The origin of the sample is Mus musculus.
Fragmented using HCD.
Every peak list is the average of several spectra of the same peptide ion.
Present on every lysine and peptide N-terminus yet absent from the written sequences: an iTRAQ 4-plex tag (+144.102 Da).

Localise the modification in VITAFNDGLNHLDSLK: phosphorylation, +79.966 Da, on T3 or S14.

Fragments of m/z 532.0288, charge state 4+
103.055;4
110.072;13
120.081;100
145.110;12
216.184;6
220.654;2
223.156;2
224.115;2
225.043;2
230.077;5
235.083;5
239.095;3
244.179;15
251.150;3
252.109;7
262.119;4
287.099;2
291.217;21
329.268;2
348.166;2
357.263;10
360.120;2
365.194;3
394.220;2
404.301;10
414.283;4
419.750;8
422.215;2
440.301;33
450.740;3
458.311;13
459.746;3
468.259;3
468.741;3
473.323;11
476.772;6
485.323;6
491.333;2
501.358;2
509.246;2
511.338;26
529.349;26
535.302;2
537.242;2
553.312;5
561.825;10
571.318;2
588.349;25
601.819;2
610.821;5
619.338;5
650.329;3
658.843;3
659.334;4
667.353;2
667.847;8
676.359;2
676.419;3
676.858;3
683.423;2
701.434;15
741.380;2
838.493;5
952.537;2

The modification is assigned to S14: VITAFNDGLNHLDS[+79.9663]LK. b3 at 458.311, b4 at 529.349 and y9^2 at 610.821 can be explained by S14 but not by T3.

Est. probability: 99%
Identified fragments:
- imm(H), 110.072
- imm(F), 120.081
- cleaved tag, 145.110
- a1, 216.184
- HL-28 internal, 223.156
- NH-28 internal, 224.115
- ND internal, 230.077
- b1, 244.179
- HL internal, 251.150
- NH internal, 252.109
- FN internal, 262.119
- NDG internal, 287.099
- y1, 291.217
- a2, 329.268
- b2, 357.263
- LNH internal, 365.194
- y2, 404.301
- y6-98^2, 419.750
- GLNH internal, 422.215
- b3-18, 440.301
- b3, 458.311
- y6^2, 468.741
- y3-98, 473.323
- y7-98^2, 476.772
- a4, 501.358
- b4-18, 511.338
- b4, 529.349
- y9-98^2, 561.825
- y4-98, 588.349
- y9^2, 610.821
- y10-98^2, 619.338
- y11-98^2, 676.359
- b5, 676.419
- y11-98^2 13C, 676.858
- y5-98, 701.434
- y6-98, 838.493
- y7-98, 952.537